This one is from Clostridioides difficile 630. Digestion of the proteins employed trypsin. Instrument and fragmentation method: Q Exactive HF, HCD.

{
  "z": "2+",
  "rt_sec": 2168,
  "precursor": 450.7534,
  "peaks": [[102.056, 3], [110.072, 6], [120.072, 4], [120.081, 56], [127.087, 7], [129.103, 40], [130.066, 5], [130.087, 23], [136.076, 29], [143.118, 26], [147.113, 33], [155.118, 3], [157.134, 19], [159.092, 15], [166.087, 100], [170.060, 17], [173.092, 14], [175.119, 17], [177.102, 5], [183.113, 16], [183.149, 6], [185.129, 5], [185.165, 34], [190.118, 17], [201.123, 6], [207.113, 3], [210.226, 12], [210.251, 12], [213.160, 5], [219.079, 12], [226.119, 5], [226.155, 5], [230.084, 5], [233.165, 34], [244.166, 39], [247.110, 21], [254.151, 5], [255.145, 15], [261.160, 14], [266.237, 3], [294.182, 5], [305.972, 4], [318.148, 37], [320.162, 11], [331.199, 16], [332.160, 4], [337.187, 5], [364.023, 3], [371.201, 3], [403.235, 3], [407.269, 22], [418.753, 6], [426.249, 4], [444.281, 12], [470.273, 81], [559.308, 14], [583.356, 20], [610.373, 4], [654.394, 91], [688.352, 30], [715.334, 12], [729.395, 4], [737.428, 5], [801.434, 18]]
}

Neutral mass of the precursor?
Neutral mass = 2 × (m/z − 1.00728) = 899.492 Da.

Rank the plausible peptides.
VM(+15.99)ALPTPR
How sure: 90%

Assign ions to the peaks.
y1+ (175.119), b2-CH4SO+ (183.113), b2+ (247.110), b3-CH4SO+ (254.151), y2-NH3+ (255.145), b3+ (318.148), p-CH4SO++ (418.753), y4+ (470.273), y5+ (583.356), y6+ (654.394), y7-CH4SO+ (737.428), y7+ (801.434)
Looks chimeric with: VLEDISPK, 2+, precursor 450.76. Ions: y1+ (147.113), b2+ (213.160), y2+ (244.166), y3+ (331.199), y4+ (444.281), y5+ (559.308), y6+ (688.352)